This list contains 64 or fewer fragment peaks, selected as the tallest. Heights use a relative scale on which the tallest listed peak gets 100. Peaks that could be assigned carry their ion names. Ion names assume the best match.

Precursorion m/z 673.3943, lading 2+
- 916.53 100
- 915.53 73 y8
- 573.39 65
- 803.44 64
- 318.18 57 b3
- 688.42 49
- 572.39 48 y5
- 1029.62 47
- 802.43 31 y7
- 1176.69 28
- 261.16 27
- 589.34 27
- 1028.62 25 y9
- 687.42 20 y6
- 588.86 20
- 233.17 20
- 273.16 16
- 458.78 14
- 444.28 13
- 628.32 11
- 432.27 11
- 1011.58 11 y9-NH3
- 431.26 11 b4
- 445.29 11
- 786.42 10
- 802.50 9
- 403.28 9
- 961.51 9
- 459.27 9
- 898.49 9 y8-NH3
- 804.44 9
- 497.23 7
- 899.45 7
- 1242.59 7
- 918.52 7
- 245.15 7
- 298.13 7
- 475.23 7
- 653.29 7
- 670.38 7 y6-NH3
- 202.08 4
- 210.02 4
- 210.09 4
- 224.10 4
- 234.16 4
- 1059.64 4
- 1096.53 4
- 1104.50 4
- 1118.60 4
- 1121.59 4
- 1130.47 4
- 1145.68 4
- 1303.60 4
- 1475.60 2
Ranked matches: {"GLFIIDDKGVLR": 0.90}
Mods: none
Monoisotopic mass: 1344.7765 Da
Matched intensity: 30%
Residues the ladder does not order: G1-F3, K8-R12

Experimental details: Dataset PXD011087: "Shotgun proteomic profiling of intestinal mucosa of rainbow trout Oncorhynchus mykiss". Sampled organism(s): Oncorhynchus mykiss. Sample conditions: material: posterior intestinal mucosa; treatment: Yersinia ruckeri biotype 1 (CSF007-82) bath exposure; time: 3 days post exposure; extract: FASP tryptic digest. The digestion used trypsin. Instrument for these spectra: TripleTOF 5600.